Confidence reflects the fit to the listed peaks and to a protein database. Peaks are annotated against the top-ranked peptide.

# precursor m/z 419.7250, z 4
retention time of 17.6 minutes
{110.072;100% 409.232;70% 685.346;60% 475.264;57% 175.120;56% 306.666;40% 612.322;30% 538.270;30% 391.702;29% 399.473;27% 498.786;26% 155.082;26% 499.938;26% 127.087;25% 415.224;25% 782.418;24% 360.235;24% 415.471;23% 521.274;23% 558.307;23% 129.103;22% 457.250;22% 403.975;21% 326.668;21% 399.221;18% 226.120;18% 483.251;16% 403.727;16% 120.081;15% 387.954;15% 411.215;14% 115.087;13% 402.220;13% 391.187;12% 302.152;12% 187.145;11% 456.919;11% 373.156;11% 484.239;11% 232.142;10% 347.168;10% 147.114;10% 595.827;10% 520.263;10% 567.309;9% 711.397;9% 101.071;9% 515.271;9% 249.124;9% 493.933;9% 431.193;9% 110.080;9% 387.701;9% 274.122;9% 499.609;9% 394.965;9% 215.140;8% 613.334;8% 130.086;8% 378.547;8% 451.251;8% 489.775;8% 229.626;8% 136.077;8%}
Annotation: 101.071 -> imm Q | 110.072 -> imm H | 129.103 -> y1-H2O | 130.086 -> y1-NH3 | 147.114 -> y1 | 187.145 -> TL-CO internal | 215.140 -> TL internal | 226.120 -> b2 | 306.666 -> y5++ | 360.235 -> y3 | 373.156 -> b3 | 378.547 -> y10+++ | 391.187 -> b7++ | 403.727 -> p-CH4SO++++ | 403.975 -> p-CH4SO++++ 13C | 415.224 -> p-H2O++++ | 415.471 -> p-NH3++++ | 457.250 -> y4-H2O | 475.264 -> y4 | 483.251 -> b9++ | 489.775 -> y9-H2O++ | 498.786 -> y9++ | 558.307 -> y10-H2O++ | 567.309 -> y10++ | 595.827 -> y11++ | 612.322 -> y5 | 711.397 -> y6 | 782.418 -> y7
Top candidate: PQM(+15.99)IGHTLAVHDGRK
Confidence: 50%
Could also be: PQM(+15.99)IGHTIAVHDGRK (confidence 50%)

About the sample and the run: The biological material was derived from Desulfofundulus sp. TPOSR. The sample: strain: TPOSR (DSM 110707); genome: GCF_011393055.1; material: cells; treatment: lactate (20 mM) as electron donor; time: mid-exponential phase. Cleavage enzyme: trypsin. Run on Orbitrap Exploris 480, fragmented with HCD.